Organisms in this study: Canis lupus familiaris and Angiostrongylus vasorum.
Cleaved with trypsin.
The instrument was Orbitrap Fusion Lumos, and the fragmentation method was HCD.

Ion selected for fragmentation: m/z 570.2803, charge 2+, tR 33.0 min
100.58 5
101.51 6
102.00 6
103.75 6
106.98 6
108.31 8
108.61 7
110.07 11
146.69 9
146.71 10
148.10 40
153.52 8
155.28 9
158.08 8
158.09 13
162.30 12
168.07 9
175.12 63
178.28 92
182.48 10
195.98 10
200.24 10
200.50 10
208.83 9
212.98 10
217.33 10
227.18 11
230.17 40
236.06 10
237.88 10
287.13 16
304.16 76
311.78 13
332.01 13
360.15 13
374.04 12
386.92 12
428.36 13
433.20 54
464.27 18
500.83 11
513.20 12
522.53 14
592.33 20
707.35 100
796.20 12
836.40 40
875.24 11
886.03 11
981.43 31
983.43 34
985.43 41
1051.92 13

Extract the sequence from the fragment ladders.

Precursor (2+) at m/z 570.2803: neutral mass 1138.546 Da.

y-ion ladder, read starting at the C-terminus, from H2O plus a proton (19.018):
y1 175.12: +156.10 = R
y2 304.16: +129.04 = E
y3 433.20: +129.04 = E
Subtract the last y ion from the whole peptide (MH+): 706.35 = an open gap

b series, read from the N-terminus, beginning at a proton (1.007):
b2 464.27: +463.26 = a gap, perhaps A + Y, or F + S, or H + P, after taking off the terminal +229.16
b3 592.33: +128.06 = Q
b4 707.35: +115.02 = D
b5 836.40: +129.05 = E
MH+ - H2O - last b ion: 285.14 = a gap, perhaps E + R, or V + W

These singly charged ions give only part of the sequence: [463.26]QDEER.

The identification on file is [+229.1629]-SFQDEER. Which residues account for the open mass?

463.26 = [+229.1629]-SF (calculated 463.263)
Total: 1138.546 Da calculated, 1138.546 Da from the precursor.

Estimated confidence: 95%
Marked peaks: 158.09: y1-NH3 | 175.12: y1 | 230.17: intact tag | 287.13: y2-NH3 | 304.16: y2 | 433.20: y3 | 464.27: b2 | 592.33: b3 | 707.35: b4 | 836.40: b5